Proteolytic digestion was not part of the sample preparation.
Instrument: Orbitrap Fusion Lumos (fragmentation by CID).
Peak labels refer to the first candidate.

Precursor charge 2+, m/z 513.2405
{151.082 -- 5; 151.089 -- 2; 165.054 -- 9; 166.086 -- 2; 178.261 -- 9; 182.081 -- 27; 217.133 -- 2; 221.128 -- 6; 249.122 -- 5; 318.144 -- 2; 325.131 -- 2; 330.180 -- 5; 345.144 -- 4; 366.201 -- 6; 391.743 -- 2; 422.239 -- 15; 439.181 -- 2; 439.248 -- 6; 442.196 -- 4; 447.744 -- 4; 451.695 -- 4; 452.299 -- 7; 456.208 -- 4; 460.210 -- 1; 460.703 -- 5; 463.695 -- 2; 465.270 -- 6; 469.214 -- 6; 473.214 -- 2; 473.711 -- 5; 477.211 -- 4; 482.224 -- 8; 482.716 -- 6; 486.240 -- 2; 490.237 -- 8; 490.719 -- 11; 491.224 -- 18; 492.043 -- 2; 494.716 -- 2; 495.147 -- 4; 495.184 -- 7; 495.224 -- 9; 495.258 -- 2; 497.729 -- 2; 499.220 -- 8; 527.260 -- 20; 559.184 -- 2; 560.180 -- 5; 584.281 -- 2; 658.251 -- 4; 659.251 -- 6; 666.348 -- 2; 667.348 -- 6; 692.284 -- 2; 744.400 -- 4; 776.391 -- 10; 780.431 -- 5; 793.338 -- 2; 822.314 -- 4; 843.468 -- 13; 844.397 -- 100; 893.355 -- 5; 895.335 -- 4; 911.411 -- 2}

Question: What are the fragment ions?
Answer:
- 182.081: y(1)
- 217.133: a(2)
- 318.144: internal-GPY
- 345.144: y(2)
- 442.196: y(3)
- 499.220: y(4)
- 527.260: b(5)
- 584.281: b(6)
- 844.397: b(8)

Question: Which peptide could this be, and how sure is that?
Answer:
1) FPGPQGPYY | 98%